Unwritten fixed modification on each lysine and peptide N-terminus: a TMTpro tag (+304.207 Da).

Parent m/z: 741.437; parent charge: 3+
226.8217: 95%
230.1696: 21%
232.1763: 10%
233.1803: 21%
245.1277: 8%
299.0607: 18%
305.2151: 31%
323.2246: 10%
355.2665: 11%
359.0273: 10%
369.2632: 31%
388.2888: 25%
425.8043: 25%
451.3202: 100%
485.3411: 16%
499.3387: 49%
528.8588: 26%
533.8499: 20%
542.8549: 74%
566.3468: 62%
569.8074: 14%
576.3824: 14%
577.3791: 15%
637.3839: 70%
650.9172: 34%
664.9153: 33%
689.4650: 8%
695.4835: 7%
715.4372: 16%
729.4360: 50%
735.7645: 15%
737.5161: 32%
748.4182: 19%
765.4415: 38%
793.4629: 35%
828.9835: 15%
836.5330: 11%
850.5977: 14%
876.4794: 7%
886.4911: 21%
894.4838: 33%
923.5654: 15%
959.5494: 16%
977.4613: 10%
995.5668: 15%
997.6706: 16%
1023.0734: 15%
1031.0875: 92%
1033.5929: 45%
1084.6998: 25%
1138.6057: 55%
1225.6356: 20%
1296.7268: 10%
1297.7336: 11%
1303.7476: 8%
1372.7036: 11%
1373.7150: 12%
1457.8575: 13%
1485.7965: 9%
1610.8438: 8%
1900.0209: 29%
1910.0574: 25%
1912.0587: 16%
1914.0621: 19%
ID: KIFSPFEQADK (0.99)
Formula: C85[13C]21H167N17[15N]6O27
Explained intensity: 58%
Precursor neutral mass: 2221.289 Da
Order not fixed by the main ion series: P5-F6
Annotated peaks: 451.32 is y1, 542.85 is b4^2, 637.38 is y3, 566.35 is y2, 1138.61 is y7, 729.44 is b7^2, 499.34 is b3^2, 765.44 is y4, 793.46 is b8^2, 894.48 is y5, 664.92 is b6^2, 737.52 is b1, 305.22 is tag ion, 369.26 is b1^2, 1084.70 is b4, 425.80 is b2^2, 886.49 is b10^2, 533.85 is b4-H2O^2, 1225.64 is y8, 748.42 is y4-NH3, 997.67 is b3, 735.76 is p-NH3^3, 828.98 is b9^2, 850.60 is b2, 569.81 is y7^2, 1457.86 is b7, 1373.72 is y9+i, 1372.70 is y9, 1485.80 is y10, 245.13 is PF internal, 876.48 is y5-H2O

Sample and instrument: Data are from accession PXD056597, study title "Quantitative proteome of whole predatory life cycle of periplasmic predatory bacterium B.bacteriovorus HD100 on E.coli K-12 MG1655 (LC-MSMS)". Organism: Bdellovibrio bacteriovorus HD100. Conditions of this sample: strain: HD100 and K-12 MG1655; material: cell pellet; genotype: wild type; medium: Ca/HEPES buffer. Protease for the digest: trypsin. MS/MS acquired on Orbitrap Fusion Lumos.